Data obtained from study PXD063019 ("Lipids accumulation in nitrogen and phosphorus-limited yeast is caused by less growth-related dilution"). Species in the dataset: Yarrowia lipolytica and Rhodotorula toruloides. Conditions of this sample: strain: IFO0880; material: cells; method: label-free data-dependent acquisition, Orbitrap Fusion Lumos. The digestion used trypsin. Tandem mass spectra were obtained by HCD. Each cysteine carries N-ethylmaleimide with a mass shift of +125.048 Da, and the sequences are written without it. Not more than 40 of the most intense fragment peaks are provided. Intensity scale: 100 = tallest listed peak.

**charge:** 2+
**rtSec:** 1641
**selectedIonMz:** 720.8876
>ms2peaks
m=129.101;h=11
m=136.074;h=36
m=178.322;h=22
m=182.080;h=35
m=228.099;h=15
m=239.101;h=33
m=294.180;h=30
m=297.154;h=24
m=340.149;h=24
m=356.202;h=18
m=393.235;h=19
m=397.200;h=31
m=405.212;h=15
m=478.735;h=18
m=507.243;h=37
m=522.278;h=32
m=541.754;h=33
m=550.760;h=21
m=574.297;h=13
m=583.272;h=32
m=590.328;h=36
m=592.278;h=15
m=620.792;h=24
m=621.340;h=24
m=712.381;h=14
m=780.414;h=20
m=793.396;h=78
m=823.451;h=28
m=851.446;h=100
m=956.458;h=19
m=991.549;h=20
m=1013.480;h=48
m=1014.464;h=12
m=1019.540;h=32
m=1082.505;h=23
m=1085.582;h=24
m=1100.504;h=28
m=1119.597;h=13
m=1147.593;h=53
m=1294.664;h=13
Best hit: AAGRPGAAGAAPAQFK
Probability correct: 90%
Modifications: none; Formula: C63H101N21O18; Calculated monoisotopic mass: 1439.7633 Da; Cleavages seen: 7 of 15; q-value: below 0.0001; Precursor neutral mass: 1439.761 Da; Specificity: one end was not made by the enzyme
Fragment assignments: 294.180 is y(2), 590.328 is y(5), 621.340 is y(13)^2, 356.202 is b(4), 780.414 is b(10), 851.446 is b(11), 1019.540 is b(13), 1147.593 is b(14), 574.297 is b(14)^2, 1294.664 is b(15), 129.101 is y(1)-H2O, 405.212 is y(3)-NH3, 823.451 is a(11), 1119.597 is a(14), 712.381 is parent-NH3^2, 297.154 is int. PAQ